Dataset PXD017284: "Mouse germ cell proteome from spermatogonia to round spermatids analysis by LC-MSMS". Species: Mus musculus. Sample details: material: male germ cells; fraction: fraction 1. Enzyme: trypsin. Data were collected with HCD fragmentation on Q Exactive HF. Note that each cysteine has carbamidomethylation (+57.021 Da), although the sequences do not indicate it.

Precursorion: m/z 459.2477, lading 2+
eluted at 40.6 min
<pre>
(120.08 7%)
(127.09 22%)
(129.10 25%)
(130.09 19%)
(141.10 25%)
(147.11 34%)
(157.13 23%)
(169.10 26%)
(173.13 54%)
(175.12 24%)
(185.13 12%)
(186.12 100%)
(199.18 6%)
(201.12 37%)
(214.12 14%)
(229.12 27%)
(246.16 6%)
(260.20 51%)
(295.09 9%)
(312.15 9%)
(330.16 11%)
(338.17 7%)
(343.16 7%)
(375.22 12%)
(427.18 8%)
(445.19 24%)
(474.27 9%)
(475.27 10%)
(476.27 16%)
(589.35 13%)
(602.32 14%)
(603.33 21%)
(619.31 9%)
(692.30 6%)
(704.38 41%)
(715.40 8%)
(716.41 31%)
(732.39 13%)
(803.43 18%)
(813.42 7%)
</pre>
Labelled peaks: y1 at 147.11, y2 at 260.20, y3 at 375.22, y4 at 476.27, y5 at 589.35, y6 at 704.38, b2 at 214.12, y1-18 at 129.10, y1-17 at 130.09, a2 at 186.12, internal-DLT-18 at 312.15, internal-DLT at 330.16, internal-DLTD at 445.19
What it could be:
1. NVDLTDIK [99%]
Mods: none
Theoretical neutral mass: 916.4866 Da
Error: -6.2 ppm
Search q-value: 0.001
Order taken from the database: N1-V2